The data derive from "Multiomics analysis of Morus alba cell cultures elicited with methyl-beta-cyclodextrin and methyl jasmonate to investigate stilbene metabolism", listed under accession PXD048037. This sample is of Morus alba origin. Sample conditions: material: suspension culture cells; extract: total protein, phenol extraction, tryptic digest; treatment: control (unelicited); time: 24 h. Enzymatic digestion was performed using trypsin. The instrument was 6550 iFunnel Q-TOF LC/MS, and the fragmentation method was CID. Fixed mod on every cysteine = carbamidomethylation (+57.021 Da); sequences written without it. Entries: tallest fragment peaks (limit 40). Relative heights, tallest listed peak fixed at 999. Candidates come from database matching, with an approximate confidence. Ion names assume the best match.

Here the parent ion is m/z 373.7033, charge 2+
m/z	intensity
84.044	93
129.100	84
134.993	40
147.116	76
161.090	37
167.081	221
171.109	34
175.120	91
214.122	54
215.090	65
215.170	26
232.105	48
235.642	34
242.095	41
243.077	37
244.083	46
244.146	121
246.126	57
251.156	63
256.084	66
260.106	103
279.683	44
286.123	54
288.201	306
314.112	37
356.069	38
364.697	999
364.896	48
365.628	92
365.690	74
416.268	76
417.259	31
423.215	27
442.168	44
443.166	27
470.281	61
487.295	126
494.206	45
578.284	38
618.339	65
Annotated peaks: [(175.120, "y1"), (416.268, "y4"), (487.295, "y5"), (618.339, "y6"), (260.106, "b2"), (470.281, "y5-NH3"), (235.642, "y5-NH3(2+)"), (242.095, "b2-H2O"), (243.077, "b2-NH3"), (314.112, "b3-NH3"), (364.697, "parent-H2O(2+)"), (84.044, "imm Q-NH3")]
First choice: QMAVAAR (60%)
Neutral mass: 745.392 Da